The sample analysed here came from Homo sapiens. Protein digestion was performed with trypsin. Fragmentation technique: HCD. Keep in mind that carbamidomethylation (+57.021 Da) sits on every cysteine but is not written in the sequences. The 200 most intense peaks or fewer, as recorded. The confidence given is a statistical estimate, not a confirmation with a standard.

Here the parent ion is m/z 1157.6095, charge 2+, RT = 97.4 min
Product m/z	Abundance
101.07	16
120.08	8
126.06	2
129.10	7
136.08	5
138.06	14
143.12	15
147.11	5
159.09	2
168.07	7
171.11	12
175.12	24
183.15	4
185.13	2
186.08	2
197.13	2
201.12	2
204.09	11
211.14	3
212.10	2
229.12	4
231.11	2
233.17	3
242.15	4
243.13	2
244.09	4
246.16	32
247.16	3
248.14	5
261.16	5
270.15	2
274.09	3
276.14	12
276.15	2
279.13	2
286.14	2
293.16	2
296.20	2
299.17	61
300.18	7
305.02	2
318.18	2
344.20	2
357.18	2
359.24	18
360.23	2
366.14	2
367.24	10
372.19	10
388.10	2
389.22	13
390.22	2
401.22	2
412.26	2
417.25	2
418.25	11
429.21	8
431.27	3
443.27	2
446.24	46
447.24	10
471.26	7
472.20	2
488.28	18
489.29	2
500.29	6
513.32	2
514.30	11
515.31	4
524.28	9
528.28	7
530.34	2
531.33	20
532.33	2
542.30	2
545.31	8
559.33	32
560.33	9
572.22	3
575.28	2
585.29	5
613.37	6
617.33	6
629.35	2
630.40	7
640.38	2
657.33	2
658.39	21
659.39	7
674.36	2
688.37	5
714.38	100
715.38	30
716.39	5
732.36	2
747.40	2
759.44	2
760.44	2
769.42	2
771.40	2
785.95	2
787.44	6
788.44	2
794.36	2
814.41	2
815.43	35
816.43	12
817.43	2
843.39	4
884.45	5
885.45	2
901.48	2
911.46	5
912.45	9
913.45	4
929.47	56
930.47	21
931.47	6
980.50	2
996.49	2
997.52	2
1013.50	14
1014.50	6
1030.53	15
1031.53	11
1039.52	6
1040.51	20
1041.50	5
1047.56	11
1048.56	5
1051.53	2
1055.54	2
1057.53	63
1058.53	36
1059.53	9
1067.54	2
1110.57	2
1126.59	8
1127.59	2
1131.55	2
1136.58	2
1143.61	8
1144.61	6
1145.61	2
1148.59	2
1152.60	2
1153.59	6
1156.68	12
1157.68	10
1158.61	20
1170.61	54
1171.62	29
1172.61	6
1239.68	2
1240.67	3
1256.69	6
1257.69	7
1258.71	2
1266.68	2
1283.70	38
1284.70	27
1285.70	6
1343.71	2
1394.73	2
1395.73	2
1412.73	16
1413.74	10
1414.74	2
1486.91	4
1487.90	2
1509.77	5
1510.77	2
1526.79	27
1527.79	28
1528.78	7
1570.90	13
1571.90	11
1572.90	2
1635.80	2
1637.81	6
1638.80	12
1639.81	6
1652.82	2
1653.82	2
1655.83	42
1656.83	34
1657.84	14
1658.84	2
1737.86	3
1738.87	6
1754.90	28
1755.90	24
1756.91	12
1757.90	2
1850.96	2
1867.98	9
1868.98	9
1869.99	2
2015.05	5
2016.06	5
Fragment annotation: imm(Q) (101.07), imm(F) (120.08), a2 (143.12), b2 (171.11), y1 (175.12), int IA (185.13), int VE-CO (201.12), int VE (229.12), int FL-CO (233.17), int IQ (242.15), int EL (243.13), int EN (244.09), y2 (246.16), y2 M+1 (247.16), int QF-CO (248.14), int FL (261.16), int QF (276.14), b3 (299.17), b3 M+1 (300.18), int NEL (357.18), y3 (359.24), int FLV (360.23), int IQF (389.22), int IQF M+1 (390.22), a4 (418.25), b4-NH3 (429.21), b4 (446.24), b4 M+1 (447.24), y4-NH3 (471.26), int VENE (472.20), y4 (488.28), y4 M+1 (489.29), a5 (531.33), a5 M+1 (532.33), b5-NH3 (542.30), b5 (559.33), b5 M+1 (560.33), y5 (617.33), a6 (630.40), b6-H2O (640.38), b6 (658.39), b6 M+1 (659.39), y6 (714.38), y6 M+1 (715.38), y6 M+2 (716.39), a7 (759.44), a7 M+1 (760.44), b7-H2O (769.42), b7 (787.44), b7 M+1 (788.44), y7 (815.43), y7 M+1 (816.43), y7 M+2 (817.43), b8-NH3 (884.45), b8 (901.48), y8-H2O (911.46), y8-NH3 (912.45), y8-NH3 M+1 (913.45), y8 (929.47), y8 M+1 (930.47), y8 M+2 (931.47), b9-NH3 (1013.50), b9-NH3 M+1 (1014.50), b9 (1030.53), b9 M+1 (1031.53), y9-H2O (1039.52), y9-NH3 (1040.51), y9-NH3 M+1 (1041.50), y9 (1057.53), y9 M+1 (1058.53), y9 M+2 (1059.53), b10-NH3 (1126.59), b10-NH3 M+1 (1127.59), b10 (1143.61), b10 M+1 (1144.61), b10 M+2 (1145.61), precursor-NH3++ (1148.59), y10-H2O (1152.60), y10-NH3 (1153.59), y10 (1170.61), y10 M+1 (1171.62), y10 M+2 (1172.61), b11 (1256.69), b11 M+1 (1257.69), b11 M+2 (1258.71), y11-NH3 (1266.68), y11 (1283.70), y11 M+1 (1284.70), y11 M+2 (1285.70), y12-H2O (1394.73), y12-H2O M+1 (1395.73), y12 (1412.73), y12 M+1 (1413.74), y12 M+2 (1414.74), y13-NH3 (1509.77), y13-NH3 M+1 (1510.77), y13 (1526.79), y13 M+1 (1527.79), y13 M+2 (1528.78), y14-H2O (1637.81), y14-NH3 (1638.80), y14-NH3 M+1 (1639.81), y14 (1655.83), y14 M+1 (1656.83), y14 M+2 (1657.84), y14 M+3 (1658.84), y15-NH3 (1737.86), y15-NH3 M+1 (1738.87), y15 (1754.90), y15 M+1 (1755.90), y15 M+2 (1756.91), y15 M+3 (1757.90), y16-NH3 (1850.96), y16 (1867.98), y16 M+1 (1868.98), y16 M+2 (1869.99), y17 (2015.05), y17 M+1 (2016.06)
Possible sequences:
1) GIQFLVENELLQNTPEEIAR as its M+1 isotope | 0.90
Mods: none
Formula: C102H165N27O34
Theoretical neutral mass: 2312.2012 Da
Cleavages seen: 18 of 19
Protein match: Cytohesin-2 (CYTH2, Q99418)
Residues: 79-98
Species: Homo sapiens
Neutral mass: 2313.204 Da (M+1 peak)
Order not shown by the fragments: G1-I2